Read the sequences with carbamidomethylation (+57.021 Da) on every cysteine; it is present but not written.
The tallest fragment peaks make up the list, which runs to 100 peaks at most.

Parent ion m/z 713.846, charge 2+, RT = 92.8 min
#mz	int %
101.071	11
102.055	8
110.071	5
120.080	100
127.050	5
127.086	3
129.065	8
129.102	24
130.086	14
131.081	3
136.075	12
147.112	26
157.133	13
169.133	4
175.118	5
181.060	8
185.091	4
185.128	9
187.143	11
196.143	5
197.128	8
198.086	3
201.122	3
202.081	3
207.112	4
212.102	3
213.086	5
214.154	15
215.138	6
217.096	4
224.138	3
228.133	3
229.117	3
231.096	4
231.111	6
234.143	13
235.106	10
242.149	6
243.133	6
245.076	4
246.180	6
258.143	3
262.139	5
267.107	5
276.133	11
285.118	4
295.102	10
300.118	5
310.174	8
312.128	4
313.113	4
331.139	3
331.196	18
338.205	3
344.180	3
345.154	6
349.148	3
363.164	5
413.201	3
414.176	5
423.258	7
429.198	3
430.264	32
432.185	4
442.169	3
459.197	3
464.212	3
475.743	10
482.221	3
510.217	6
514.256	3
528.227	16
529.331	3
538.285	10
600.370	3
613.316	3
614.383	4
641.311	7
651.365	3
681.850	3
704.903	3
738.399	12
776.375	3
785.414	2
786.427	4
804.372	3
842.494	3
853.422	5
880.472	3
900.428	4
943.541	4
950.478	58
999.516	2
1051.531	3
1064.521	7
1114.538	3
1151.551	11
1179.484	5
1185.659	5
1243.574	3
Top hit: GAFSNPDSLDLYK, near certain
Modified residues: none
Molecular formula: C64H95N15O22
Theoretical neutral mass: 1425.6776 Da
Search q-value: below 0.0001
From protein: Acetoacetyl-CoA synthetase (AACS, A0A671VLG2)
Location: 656-668
Precursor neutral mass: 1425.677 Da
Ions assigned:
m/z 101.071: a2
m/z 120.080: Imm-F
m/z 129.065: b2
m/z 129.102: y1-H2O
m/z 130.086: y1-NH3
m/z 136.075: Imm-Y
m/z 147.112: y1
m/z 185.091: PD-CO internal
m/z 201.122: SL internal
m/z 202.081: SN internal
m/z 207.112: FS-CO internal
m/z 212.102: NP internal
m/z 213.086: PD internal
m/z 217.096: FS-H2O internal
m/z 229.117: LD internal
m/z 235.106: FS internal
m/z 276.133: b3
m/z 300.118: PDS internal
m/z 310.174: y2
m/z 331.139: FSN-H2O internal
m/z 345.154: b4-H2O
m/z 349.148: FSN internal
m/z 363.164: b4
m/z 413.201: PDSL internal
m/z 423.258: y3
m/z 459.197: b5-H2O
m/z 475.743: y8 2+
m/z 528.227: PDSLD internal
m/z 538.285: y4
m/z 641.311: PDSLDL internal
m/z 651.365: y5
m/z 738.399: y6
m/z 853.422: y7
m/z 950.478: y8
m/z 1064.521: y9
m/z 1151.551: y10

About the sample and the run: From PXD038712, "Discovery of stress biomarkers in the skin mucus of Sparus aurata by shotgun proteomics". The material is from Sparus aurata. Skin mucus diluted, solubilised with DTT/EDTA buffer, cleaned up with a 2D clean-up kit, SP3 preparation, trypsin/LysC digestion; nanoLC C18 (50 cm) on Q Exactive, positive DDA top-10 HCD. Sample conditions: material: skin mucus; treatment: hypoxia. Proteolysis: trypsin. The peptides were measured on Q Exactive.